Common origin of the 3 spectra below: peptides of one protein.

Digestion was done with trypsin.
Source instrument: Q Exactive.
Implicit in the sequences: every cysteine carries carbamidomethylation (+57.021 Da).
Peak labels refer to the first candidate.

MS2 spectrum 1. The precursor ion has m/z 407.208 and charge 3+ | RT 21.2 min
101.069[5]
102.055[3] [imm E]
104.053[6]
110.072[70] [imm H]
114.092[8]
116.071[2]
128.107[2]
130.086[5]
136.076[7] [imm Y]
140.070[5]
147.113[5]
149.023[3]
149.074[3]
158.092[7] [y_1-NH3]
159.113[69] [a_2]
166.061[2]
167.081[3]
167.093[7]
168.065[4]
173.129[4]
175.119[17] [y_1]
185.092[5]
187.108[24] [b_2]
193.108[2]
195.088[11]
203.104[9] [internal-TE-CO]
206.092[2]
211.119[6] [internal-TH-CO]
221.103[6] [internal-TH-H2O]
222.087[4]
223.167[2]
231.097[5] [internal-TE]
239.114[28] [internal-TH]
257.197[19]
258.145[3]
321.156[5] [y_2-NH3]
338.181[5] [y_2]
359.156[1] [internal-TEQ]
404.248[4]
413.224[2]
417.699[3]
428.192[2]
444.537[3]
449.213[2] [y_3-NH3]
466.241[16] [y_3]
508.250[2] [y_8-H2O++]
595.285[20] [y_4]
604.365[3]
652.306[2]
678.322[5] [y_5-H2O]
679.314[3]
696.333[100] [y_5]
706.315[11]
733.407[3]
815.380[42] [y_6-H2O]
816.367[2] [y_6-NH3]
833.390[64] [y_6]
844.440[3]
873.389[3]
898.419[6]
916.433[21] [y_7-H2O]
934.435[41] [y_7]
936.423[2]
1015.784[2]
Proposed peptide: VSVTHTEQYR - 0.99

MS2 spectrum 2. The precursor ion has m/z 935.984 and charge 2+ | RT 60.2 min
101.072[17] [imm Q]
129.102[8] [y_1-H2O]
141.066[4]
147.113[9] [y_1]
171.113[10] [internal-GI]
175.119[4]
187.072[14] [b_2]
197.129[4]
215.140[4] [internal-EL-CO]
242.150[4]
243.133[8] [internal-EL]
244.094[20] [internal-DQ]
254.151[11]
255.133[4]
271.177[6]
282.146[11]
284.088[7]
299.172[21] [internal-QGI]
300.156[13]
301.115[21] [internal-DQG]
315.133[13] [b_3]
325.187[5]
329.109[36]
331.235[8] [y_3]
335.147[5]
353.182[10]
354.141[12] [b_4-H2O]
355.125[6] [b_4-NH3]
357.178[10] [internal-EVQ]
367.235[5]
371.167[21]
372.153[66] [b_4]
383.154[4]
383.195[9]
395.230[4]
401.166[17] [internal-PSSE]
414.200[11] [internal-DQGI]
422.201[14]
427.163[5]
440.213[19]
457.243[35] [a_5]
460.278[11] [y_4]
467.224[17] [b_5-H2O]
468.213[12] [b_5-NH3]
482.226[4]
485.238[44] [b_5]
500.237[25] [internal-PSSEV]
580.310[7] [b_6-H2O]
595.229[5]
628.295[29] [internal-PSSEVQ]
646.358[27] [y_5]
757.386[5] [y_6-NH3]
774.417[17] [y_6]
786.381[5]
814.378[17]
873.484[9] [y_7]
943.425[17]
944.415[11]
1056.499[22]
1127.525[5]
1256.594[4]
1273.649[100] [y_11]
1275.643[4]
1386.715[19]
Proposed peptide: ADQGIIPSSEVQWELAK - 0.99

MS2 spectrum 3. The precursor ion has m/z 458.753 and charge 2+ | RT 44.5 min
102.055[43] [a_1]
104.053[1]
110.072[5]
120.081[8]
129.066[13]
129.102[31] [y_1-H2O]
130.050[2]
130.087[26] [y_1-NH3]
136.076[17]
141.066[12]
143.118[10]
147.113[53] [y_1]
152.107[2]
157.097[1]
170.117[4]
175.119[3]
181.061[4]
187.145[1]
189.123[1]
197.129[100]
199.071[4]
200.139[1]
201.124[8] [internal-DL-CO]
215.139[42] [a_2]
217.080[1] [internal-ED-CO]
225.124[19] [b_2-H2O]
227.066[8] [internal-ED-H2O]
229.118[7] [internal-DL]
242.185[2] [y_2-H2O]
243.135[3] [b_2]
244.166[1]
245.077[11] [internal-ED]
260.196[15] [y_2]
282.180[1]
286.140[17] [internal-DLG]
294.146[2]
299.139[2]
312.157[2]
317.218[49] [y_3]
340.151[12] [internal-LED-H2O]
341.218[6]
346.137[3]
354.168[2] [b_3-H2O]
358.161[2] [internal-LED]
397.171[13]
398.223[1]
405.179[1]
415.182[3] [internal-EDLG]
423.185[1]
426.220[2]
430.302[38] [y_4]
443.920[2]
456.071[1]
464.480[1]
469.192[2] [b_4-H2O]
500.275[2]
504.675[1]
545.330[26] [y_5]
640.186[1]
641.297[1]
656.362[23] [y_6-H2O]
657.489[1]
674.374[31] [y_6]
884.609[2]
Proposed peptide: ELEDLGLK - 0.99

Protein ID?
Peptidase T (pepT, A0A0B7GVF1, Treponema phagedenis).

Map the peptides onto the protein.
ADQGIIPSSEVQWELAK (29-45), ELEDLGLK (50-57), VSVTHTEQYR (317-326).

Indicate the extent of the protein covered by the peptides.
35 of the 413 residues, or 8%.